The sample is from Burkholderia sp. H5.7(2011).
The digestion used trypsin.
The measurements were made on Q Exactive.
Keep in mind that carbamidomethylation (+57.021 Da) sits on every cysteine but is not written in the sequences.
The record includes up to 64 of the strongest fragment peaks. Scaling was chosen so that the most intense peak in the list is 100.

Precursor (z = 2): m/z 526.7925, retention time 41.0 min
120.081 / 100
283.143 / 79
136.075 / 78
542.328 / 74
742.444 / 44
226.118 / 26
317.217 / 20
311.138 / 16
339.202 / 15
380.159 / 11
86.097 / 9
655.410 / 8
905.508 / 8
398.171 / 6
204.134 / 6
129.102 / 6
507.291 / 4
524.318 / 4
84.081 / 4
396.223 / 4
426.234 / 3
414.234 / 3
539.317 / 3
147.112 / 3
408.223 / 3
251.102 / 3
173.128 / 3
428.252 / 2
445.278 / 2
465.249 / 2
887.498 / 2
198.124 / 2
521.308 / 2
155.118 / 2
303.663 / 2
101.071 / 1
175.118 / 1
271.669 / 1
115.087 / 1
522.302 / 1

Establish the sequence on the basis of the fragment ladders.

The precursor ion at m/z 526.7925 carries charge 2+, so its neutral mass is 1051.570 Da.

y series (read from the C-terminus; start 19.018, water plus a proton):
y1 147.112: +128.094 = K
y2 204.134: +57.022 = G
y3 317.217: +113.083 = L/I
y4 445.278: +128.061 = Q
y5 542.328: +97.050 = P
y6 655.410: +113.082 = L/I
y7 742.444: +87.034 = S
y8 905.508: +163.064 = Y
MH+ minus the last y ion: 147.07 = F

b series, read from the N-terminus, starting from a proton (1.007):
b2 311.138: +310.131 = perhaps F + Y (order unknown)
b3 398.171: +87.033 = S

FYSLPQLGK matches; calculated mass 1051.570 Da. The steps do not tell L from I, so the letters chosen there are not shown by the ladders.

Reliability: very high, 99%
What each peak is: imm. K-NH3 = 84.081 | imm. L/I = 86.097 | imm. Q = 101.071 | imm. F = 120.081 | y1-H2O = 129.102 | imm. Y = 136.075 | y1 = 147.112 | int PQ-CO = 198.124 | y2 = 204.134 | int PQ = 226.118 | int YS = 251.102 | y5++ = 271.669 | a2 = 283.143 | b2 = 311.138 | y3 = 317.217 | int LPQ = 339.202 | b3-H2O = 380.159 | int PQLG = 396.223 | b3 = 398.171 | int SLPQ = 426.234 | y4-NH3 = 428.252 | y4 = 445.278 | y5 = 542.328 | y6 = 655.410 | y7 = 742.444 | y8-H2O = 887.498 | y8 = 905.508